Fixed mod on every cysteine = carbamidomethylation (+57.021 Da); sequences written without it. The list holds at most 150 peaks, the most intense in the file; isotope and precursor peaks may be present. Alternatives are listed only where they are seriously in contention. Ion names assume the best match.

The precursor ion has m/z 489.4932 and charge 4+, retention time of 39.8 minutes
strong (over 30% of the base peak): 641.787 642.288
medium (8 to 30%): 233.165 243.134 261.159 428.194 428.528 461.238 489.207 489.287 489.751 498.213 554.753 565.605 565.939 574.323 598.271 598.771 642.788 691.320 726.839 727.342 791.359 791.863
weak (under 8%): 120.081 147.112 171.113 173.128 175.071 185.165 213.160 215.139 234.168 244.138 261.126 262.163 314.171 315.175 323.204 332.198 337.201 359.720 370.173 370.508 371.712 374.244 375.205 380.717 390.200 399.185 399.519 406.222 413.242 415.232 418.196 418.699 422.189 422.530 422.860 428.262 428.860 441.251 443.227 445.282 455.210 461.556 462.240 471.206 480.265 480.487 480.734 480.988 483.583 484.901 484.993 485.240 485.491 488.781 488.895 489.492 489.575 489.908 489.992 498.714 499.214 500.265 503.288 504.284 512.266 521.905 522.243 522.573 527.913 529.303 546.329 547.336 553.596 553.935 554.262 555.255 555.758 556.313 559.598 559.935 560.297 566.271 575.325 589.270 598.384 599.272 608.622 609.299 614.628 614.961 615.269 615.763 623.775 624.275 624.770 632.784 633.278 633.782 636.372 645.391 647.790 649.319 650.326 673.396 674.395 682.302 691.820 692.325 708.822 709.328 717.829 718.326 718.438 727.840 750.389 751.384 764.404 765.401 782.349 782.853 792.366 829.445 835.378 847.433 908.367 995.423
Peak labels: y1 147.112, y3 375.205, y4 512.266, y5 649.319, y7 2+ 418.196, y8 995.423, y8 2+ 498.213, y9 2+ 554.753, y9 3+ 370.173, y10 2+ 598.271, y10 3+ 399.185, y11 2+ 641.787, y11 3+ 428.194, y12 2+ 691.320, y13 2+ 726.839, y13 3+ 484.901, y14 2+ 791.359, y14 3+ 527.913, y15 3+ 565.605, y16 3+ 614.628, b2 261.159, b3 374.244, b4 503.288, b5 574.323, b6 673.396, y2-NH3 261.126, y10-H2O 2+ 589.270, y11-H2O 2+ 632.784, y13-H2O 2+ 717.829, y13-NH3 2+ 718.326, y14-H2O 2+ 782.349, b5-H2O 556.313, b8-H2O 829.445, a2 233.165, a5 546.329, precursor-H2O 4+ 484.993, precursor-NH3 4+ 485.240, precursor 4+ 489.492, internal-AV 171.113, internal-SS 175.071, internal-LE-CO 215.139, internal-LE 243.134, internal-LEA 314.171, internal-FLE 390.200, internal-LEAV 413.242, internal-FLEA 461.238, Imm-F 120.081, a2 isotope 234.168, internal-LE isotope 244.138, b2 isotope 262.163, internal-LEA isotope 315.175, y9 3+ isotope 370.508, y10 3+ isotope 399.519, y7 2+ isotope 418.699, y11 3+ isotope 428.528, y11 3+ 2nd isotope 428.860, internal-FLEA isotope 462.240, precursor-NH3 4+ isotope 485.491, y8 2+ isotope 498.714, y8 2+ 2nd isotope 499.214, a5 isotope 547.336, y9 2+ isotope 555.255, y9 2+ 2nd isotope 555.758, y15 3+ isotope 565.939, y15 3+ 2nd isotope 566.271, b5 isotope 575.325, y10 2+ isotope 598.771, y10 2+ 2nd isotope 599.272, y16 3+ isotope 614.961, y11 2+ isotope 642.288, y11 2+ 2nd isotope 642.788, b6 isotope 674.395, y12 2+ isotope 691.820, y12 2+ 2nd isotope 692.325, y13 2+ isotope 727.342, y13 2+ 2nd isotope 727.840, y14-H2O 2+ isotope 782.853, y14 2+ isotope 791.863, y14 2+ 2nd isotope 792.366
Candidates, best first:
* LFLEAVSSLCGEHHPMK: 0.99
Modifications: only the fixed ones
Elemental formula: C86H135N23O25S2
Intensity explained: 81%
Neutral mass: 1953.944 Da
Residues whose order the peaks leave open: G11-E12, P15-M16

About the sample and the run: Sample conditions: run type: standard. Peptide fragmentation: HCD. Origin: chemical peptide synthesis.